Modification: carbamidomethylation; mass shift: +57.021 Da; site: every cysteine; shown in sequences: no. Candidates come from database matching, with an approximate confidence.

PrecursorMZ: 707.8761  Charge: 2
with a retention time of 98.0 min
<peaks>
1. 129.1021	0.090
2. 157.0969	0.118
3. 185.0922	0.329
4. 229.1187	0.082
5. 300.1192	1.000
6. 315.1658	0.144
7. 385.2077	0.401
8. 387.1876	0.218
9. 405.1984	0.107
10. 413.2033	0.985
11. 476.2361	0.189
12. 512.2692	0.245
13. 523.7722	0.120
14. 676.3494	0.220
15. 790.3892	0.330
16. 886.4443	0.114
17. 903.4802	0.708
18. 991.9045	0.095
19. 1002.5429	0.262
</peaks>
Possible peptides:
1) [Formyl]-GVDLVLNSLAEEK, 90%
Formula: C61H103N15O23
Theoretical neutral mass: 1413.7351 Da
Error: +1.8 ppm
Matched intensity: 96%
Cleavages seen: 8 of 12
From protein: Fatty acid synthase (FASN, P49327)
Protein's organism: Homo sapiens
Neutral mass: 1413.738 Da
Residues the ladder does not order: G1-V2, S8-L9, E11-K13
Annotated peaks:
129.1021,y1-H2O
157.0969,a2
185.0922,b2
229.1187,int(DL)
300.1192,b3
315.1658,int(LNS)
385.2077,a4
387.1876,y3-H2O
405.1984,y3
413.2033,b4
476.2361,y4
512.2692,b5
676.3494,y6
790.3892,y7
886.4443,y8-NH3
903.4802,y8
1002.5429,y9

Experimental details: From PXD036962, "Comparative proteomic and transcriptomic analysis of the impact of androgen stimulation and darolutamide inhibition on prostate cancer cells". Taxon: Homo sapiens. Sample conditions: strain: VCaP; material: prostate cancer cell line. Cleavage enzyme: trypsin. Note that the data were acquired on Q Exactive Plus with HCD fragmentation.